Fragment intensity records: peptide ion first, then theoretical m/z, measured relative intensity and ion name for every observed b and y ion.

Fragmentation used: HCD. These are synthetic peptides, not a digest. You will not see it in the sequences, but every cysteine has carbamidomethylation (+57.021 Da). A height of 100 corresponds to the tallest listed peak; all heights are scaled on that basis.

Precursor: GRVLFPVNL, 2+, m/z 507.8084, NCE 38
    132.102[11] [y1]
    214.130[7] [b2]
    246.145[18] [y2]
    287.179[2] [b5²⁺]
    313.198[4] [b3]
    335.705[11] [b6²⁺]
    426.282[18] [b4]
    442.266[2] [y4]
    573.351[100] [b5]
    670.404[10] [b6]
    769.472[25] [b7]
    801.487[3] [y7]
    883.515[9] [b8]

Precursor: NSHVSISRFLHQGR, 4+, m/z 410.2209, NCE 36
    175.119[32] [y1]
    202.082[2] [b2]
    232.140[45] [y2]
    249.133[14] [y4²⁺]
    339.141[6] [b3]
    360.199[80] [y3]
    371.881[2] [y9³⁺]
    400.891[3] [y10³⁺]
    438.210[2] [b4]
    441.233[6] [b8²⁺]
    457.259[6] [y7²⁺]
    497.258[30] [y4]
    500.775[34] [y8²⁺]
    514.767[2] [b9²⁺]
    557.317[20] [y9²⁺]
    600.833[100] [y10²⁺]
    610.342[10] [y5]
    650.368[41] [y11²⁺]
    757.410[16] [y6]

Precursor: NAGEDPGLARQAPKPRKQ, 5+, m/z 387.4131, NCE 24
    147.076[3] [y1]
    186.087[13] [b2]
    243.109[2] [b3]
    264.666[3] [y4²⁺]
    372.151[6] [b4]
    377.240[3] [y6²⁺]
    393.907[21] [y10³⁺]
    431.602[31] [y11³⁺]
    450.609[80] [y12³⁺]
    482.960[100] [y13³⁺]
    487.178[11] [b5]
    521.302[28] [y14³⁺]
    528.325[16] [y4]
    564.316[3] [y15³⁺]
    583.324[9] [y16³⁺]
    590.357[3] [y10²⁺]
    641.253[1] [b7]
    675.410[5] [y12²⁺]
    723.936[3] [y13²⁺]
    753.473[2] [y6]

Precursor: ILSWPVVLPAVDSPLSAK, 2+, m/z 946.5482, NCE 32
    227.175[25] [b2]
    305.182[3] [y3]
    314.207[18] [b3]
    492.772[4] [y10²⁺]
    500.287[2] [b4]
    515.319[16] [y5]
    602.351[22] [y6]
    696.909[6] [y14²⁺]
    717.378[8] [y7]
    789.948[5] [y15²⁺]
    816.446[5] [y8]
    887.483[3] [y9]
    984.536[100] [y10]
    1097.620[33] [y11]
    1196.688[22] [y12]
    1295.757[9] [y13]
    1392.810[80] [y14]
    1578.889[2] [y15]
    1665.921[3] [y16]

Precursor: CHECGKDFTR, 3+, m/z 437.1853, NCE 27
    175.119[12] [y1]
    269.635[2] [y4²⁺]
    276.167[12] [y2]
    298.097[39] [b2]
    333.682[10] [y5²⁺]
    362.193[8] [y6²⁺]
    386.647[5] [b6²⁺]
    423.235[47] [y3]
    427.139[20] [b3]
    442.208[33] [y7²⁺]
    444.160[15] [b7²⁺]
    506.729[44] [y8²⁺]
    517.695[2] [b8²⁺]
    538.262[100] [y4]
    575.259[46] [y9²⁺]
    587.170[6] [b4]
    644.192[21] [b5]
    666.357[6] [y5]
    723.378[9] [y6]
    883.409[2] [y7]
    1012.452[2] [y8]

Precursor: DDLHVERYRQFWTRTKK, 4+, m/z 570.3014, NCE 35
    147.113[37] [y1]
    231.061[33] [b2]
    275.208[4] [y2]
    481.204[9] [b4]
    523.964[13] [y11³⁺]
    566.978[9] [y12³⁺]
    592.794[2] [b9²⁺]
    600.001[35] [y13³⁺]
    645.687[100] [y14³⁺]
    683.382[57] [y15³⁺]
    707.391[4] [y10²⁺]
    711.364[35] [b16³⁺]
    721.724[15] [y16³⁺]

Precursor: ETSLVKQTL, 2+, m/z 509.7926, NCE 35
    132.102[98] [y1]
    231.098[28] [b2]
    233.150[36] [y2]
    318.130[7] [b3]
    361.208[30] [y3]
    431.214[8] [b4]
    489.303[100] [y4]
    530.282[8] [b5]
    588.372[65] [y5]
    701.456[12] [y6]
    786.436[12] [b7]
    788.488[25] [y7]

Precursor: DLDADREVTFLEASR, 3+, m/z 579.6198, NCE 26
    175.119[3] [y1]
    229.118[14] [b2]
    262.151[3] [y2]
    288.161[5] [y5²⁺]
    333.188[11] [y3]
    344.145[5] [b3]
    361.695[4] [y6²⁺]
    408.180[2] [b7²⁺]
    412.219[2] [y7²⁺]
    457.714[1] [b8²⁺]
    462.231[37] [y4]
    508.238[5] [b9²⁺]
    575.315[30] [y5]
    581.772[1] [b10²⁺]
    604.325[3] [y10²⁺]
    661.839[6] [y11²⁺]
    686.310[3] [b6]
    697.357[21] [y12²⁺]
    722.383[18] [y6]
    754.871[100] [y13²⁺]
    815.353[9] [b7]
    823.431[15] [y7]
    914.421[11] [b8]
    1015.469[14] [b9]
    1162.537[11] [b10]

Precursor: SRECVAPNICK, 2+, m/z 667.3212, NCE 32
    147.113[28] [y1]
    244.140[5] [b2]
    307.143[96] [y2]
    352.163[7] [b6²⁺]
    373.183[2] [b3]
    400.690[7] [b7²⁺]
    420.228[14] [y3]
    457.711[7] [b8²⁺]
    514.253[9] [b9²⁺]
    533.214[3] [b4]
    534.270[2] [y4]
    631.323[35] [y5]
    632.282[19] [b5]
    702.360[11] [y6]
    703.319[100] [b6]
    800.372[4] [b7]
    801.429[3] [y7]
    914.415[90] [b8]
    961.459[4] [y8]
    1027.499[59] [b9]
    1090.502[3] [y9]
    1187.530[16] [b10]